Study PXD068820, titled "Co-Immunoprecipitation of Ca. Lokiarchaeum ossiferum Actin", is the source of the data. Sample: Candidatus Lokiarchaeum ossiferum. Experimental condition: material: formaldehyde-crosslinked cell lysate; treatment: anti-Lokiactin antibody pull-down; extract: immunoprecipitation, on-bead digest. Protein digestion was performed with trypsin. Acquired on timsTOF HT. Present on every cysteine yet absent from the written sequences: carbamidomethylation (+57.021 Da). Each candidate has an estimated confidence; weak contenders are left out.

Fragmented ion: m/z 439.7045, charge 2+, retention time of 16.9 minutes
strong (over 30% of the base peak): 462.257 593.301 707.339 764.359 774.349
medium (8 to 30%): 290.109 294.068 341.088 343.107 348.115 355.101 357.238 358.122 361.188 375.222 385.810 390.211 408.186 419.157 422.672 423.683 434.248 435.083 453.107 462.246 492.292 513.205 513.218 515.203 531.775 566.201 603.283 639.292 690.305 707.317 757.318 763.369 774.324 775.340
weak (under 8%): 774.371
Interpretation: NGNMSIDK
Match confidence: 99%
Calculated monoisotopic mass: 877.3964 Da; Precursor error: -2.2 ppm; Share of listed intensity explained: 33%; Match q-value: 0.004; Protein: Uncharacterized protein (NEF87_004636, A0ABY6HYD1); Residues: 325-332; Precursor neutral mass: 877.394 Da
Identified fragments: 375.222: y3 | 462.257: y4 | 593.301: y5 | 707.339: y6 | 764.359: y7 | 690.305: y6-NH3